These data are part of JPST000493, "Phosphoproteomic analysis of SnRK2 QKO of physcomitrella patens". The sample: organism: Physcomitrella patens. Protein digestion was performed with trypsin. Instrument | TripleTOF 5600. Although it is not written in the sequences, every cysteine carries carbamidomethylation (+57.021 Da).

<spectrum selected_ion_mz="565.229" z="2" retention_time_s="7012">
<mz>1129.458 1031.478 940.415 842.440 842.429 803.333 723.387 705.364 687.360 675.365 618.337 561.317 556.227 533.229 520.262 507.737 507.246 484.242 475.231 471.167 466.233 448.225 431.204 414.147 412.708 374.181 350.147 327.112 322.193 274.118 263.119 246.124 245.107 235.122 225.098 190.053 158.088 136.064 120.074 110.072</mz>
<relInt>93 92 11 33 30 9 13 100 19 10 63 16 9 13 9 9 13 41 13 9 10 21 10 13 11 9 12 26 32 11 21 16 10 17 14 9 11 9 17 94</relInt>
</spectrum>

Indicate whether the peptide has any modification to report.
Yep: acetylation on the N-terminus, oxidation on M1 and phosphorylation on S7.

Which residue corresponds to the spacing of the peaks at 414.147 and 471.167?
The distance between the peaks is 57.020, which fits the residue mass of glycine (G), 57.021.

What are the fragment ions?
322.193 y(2)
803.333 y(7)
940.415 y(8)
190.053 b(1)
327.112 b(2)
414.147 b(3)
471.167 b(4)
448.225 y(4)-H3PO4
561.317 y(5)-H3PO4
618.337 y(6)-H3PO4
350.147 y(6)-NH3²⁺
705.364 y(7)-H3PO4
842.429 y(8)-H3PO4
533.229 parent-CH4SO²⁺
556.227 parent-H2O²⁺
1129.458 parent
225.098 HS internal
110.072 imm H

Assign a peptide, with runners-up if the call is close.
(+42.01)-M(+15.99)HSGLGS(+79.97)FR, 0.99

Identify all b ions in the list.
b1, b2, b3 and b4.

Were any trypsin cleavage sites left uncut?
Missed sites: 0.

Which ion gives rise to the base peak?
m/z 705.364, ion y(7)-H3PO4, the last 7 residues (SGLGSFR), charge 1+ after loss of phosphoric acid.